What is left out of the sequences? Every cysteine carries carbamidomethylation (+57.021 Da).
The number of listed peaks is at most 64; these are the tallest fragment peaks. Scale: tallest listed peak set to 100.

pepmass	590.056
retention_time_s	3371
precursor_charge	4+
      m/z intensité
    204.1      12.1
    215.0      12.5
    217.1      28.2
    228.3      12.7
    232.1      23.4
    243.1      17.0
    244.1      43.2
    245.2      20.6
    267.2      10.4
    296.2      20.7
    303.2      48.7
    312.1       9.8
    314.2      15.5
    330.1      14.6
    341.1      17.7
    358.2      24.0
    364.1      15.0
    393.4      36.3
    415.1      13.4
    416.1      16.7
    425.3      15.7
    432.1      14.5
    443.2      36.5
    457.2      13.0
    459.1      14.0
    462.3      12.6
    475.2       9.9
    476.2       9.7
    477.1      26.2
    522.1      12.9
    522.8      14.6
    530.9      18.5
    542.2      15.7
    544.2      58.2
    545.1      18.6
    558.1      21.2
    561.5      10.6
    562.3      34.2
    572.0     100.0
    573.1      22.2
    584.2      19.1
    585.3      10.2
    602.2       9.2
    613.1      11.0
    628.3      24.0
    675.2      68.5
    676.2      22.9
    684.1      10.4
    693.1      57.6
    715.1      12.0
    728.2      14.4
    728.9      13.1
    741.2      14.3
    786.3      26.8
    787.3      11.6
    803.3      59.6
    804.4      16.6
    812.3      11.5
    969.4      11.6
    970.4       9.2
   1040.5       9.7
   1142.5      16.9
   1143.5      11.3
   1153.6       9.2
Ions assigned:
m/z 244.1: y2 +PK
m/z 358.2: y3 +N
m/z 457.2: y4 +V
m/z 544.2: y5 +S
m/z 675.2: y6 +M
m/z 803.3: y7 +Q
m/z 232.1: b2 +CA
m/z 303.2: b3 +A
m/z 416.1: b4 +I
m/z 1142.5: b11
m/z 628.3: b12++ +L
m/z 693.1: b13++ +E
m/z 728.2: b14++ +A
m/z 786.3: y7-NH3
m/z 204.1: a2
m/z 572.0: b11++ or y16+++
m/z 715.1: b7 or y13++
m/z 545.1: y5 iso1
m/z 676.2: y6 iso1
m/z 787.3: y7-NH3 iso1
m/z 804.4: y7 iso1
m/z 1143.5: b11 iso1
Likeliest peptide: CAAIDLAGRDVLEAVQMSVNPK
Confidence: 0.95
Elemental formula: C99H169N29O33S2 | Matched intensity: 51% | Bond coverage: 13 of 21 | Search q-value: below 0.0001 | Source protein: Flotillin-like protein FloA (floA, P54466) | Residues the ladder does not order: C1-A2, D5-V11, P21-K22

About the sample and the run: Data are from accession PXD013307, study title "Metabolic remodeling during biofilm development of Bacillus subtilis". The sample was obtained from Bacillus subtilis subsp. subtilis NCIB 3610 = ATCC 6051 = DSM 10. Conditions of this sample: strain: NCIB 3610; material: pellicle biofilm cells; time: 28 h. Protease used: trypsin. Peptide fragmentation: HCD. Expect fragment mass errors of up to 0.5 m/z.